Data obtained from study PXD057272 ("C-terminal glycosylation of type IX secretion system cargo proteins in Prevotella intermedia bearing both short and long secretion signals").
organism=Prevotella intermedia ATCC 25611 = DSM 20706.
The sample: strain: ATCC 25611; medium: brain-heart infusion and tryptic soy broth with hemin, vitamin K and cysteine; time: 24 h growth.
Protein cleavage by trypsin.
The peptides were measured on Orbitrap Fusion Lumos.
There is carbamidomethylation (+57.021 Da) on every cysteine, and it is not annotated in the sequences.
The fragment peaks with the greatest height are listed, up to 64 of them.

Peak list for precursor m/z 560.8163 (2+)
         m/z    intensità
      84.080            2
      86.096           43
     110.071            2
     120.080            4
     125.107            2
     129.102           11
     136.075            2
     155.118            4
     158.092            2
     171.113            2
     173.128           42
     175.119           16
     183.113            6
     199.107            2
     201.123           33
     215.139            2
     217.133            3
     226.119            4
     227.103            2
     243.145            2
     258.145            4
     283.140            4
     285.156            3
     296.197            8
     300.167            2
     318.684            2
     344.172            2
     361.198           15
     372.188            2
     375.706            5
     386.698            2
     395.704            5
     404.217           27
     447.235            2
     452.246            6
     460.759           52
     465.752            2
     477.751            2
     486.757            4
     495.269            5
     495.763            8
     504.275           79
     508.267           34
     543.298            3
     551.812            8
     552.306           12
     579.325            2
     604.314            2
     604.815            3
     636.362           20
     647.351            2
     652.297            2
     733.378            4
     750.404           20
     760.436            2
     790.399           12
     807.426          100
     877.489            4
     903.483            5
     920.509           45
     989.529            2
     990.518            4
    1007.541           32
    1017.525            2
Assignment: LSLGNKFWR, very strong, 99%
Molecular formula: C53H81N15O12; Precursor mass error: -0.8 ppm; Share of listed intensity explained: 91%; Order not shown by the fragments: none
Identified fragments: imm. K-NH3 84.080; imm. L/I 86.096; imm. F 120.080; y1-NH3 158.092; internal-LG 171.113; a2 173.128; y1 175.119; b2-H2O 183.113; b2 201.123; internal-NK 243.145; internal-SLG 258.145; internal-LGN 285.156; b3-H2O 296.197; internal-GNK 300.167; y4++ 318.684; y2-NH3 344.172; y2 361.198; internal-SLGN 372.188; y5++ 375.706; y6-NH3++ 395.704; y6++ 404.217; internal-GNKF 447.235; y7-NH3++ 452.246; y7++ 460.759; y8-H2O++ 495.269; y8-NH3++ 495.763; y8++ 504.275; y3 508.267; parent-H2O++ 551.812; parent-NH3++ 552.306; y4 636.362; y5-NH3 733.378; y5 750.404; b7 760.436; y6-NH3 790.399; y6 807.426; y7-NH3 903.483; y7 920.509; y8-H2O 989.529; y8-NH3 990.518; y8 1007.541